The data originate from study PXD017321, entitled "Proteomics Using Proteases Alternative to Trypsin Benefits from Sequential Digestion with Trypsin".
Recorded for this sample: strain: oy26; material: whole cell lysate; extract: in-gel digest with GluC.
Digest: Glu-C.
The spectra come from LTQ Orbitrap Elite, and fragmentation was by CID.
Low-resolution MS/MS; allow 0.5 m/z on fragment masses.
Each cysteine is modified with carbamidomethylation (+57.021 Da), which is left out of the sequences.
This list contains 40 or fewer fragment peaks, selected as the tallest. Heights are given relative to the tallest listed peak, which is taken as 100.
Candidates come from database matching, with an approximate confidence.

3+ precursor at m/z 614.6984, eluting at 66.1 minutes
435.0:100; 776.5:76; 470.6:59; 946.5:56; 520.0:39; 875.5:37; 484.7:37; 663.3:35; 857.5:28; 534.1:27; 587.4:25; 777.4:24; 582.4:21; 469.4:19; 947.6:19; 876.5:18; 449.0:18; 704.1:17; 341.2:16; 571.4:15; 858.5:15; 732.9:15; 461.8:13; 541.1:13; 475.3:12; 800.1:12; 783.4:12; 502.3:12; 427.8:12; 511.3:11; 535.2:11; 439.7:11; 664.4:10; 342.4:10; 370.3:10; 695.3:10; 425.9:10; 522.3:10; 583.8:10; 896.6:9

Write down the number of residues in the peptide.
It contains 19 residues.

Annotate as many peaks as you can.
535.2 = y6; 663.3 = y7 +K; 776.5 = y8 +I; 875.5 = y9 +V; 946.5 = y10 +A; 587.4 = y13++ +GGI; 341.2 = b3 +RLA; 469.4 = b4 +K; 582.4 = b5 +L; 783.4 = b8 +SGG; 896.6 = b9 +I; 449.0 = b9++; 484.7 = b10++ +A; 534.1 = b11++ +V; 704.1 = b14++ +IKV; 439.7 = b9-H2O++; 475.3 = b10-H2O++; 664.4 = y7 isotope; 777.4 = y8 isotope; 876.5 = y9 isotope; 947.6 = y10 isotope

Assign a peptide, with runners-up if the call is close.
#1 RLAKLSGGIAVIKVGGSSE (0.99)